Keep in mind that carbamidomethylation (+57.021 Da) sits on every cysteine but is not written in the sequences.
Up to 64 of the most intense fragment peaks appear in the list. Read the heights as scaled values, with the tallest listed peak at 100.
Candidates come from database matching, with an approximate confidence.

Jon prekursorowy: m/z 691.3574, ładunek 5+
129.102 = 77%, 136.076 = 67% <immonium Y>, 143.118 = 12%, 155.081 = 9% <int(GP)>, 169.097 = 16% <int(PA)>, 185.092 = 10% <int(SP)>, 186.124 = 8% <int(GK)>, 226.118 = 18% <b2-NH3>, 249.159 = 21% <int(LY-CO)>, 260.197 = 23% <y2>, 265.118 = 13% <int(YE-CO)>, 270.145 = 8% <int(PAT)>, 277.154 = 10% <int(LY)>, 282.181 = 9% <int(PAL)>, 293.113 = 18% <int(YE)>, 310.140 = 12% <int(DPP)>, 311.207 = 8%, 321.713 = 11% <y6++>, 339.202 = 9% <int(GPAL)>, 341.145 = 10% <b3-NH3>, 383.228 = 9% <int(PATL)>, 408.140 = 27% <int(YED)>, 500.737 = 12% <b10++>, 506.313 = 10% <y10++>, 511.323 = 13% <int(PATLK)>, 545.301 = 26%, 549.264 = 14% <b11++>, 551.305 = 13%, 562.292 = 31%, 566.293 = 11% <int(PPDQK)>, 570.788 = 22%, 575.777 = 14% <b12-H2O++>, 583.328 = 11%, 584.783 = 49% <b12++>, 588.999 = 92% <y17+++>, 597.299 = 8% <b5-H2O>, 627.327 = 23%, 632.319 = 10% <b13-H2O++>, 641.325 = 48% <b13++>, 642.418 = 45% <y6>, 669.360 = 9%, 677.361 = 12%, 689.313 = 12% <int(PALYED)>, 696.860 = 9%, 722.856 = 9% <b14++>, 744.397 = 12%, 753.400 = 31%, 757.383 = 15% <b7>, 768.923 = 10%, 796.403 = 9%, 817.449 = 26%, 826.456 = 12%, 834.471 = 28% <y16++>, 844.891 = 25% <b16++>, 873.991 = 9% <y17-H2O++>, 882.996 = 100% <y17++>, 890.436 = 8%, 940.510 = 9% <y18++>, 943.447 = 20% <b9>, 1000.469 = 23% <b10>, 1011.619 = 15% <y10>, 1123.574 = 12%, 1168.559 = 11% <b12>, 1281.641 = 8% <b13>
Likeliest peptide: KNDKEAAGEGPALYEDPPDQKTSPSGKPATLKI (highly likely)
Elemental formula: C150H242N40O53; Precursor error: +1.0 ppm; Observed mass: 3451.751 Da

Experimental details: The sample analysed here came from Homo sapiens. Recorded for this sample: clinical group: histologically normal; time: fetal; material: liver; extract: basic reversed-phase peptide fractionation; method: basic reversed-phase fractionation, LTQ Orbitrap Elite; fraction: 31. The experiment used HCD for fragmentation.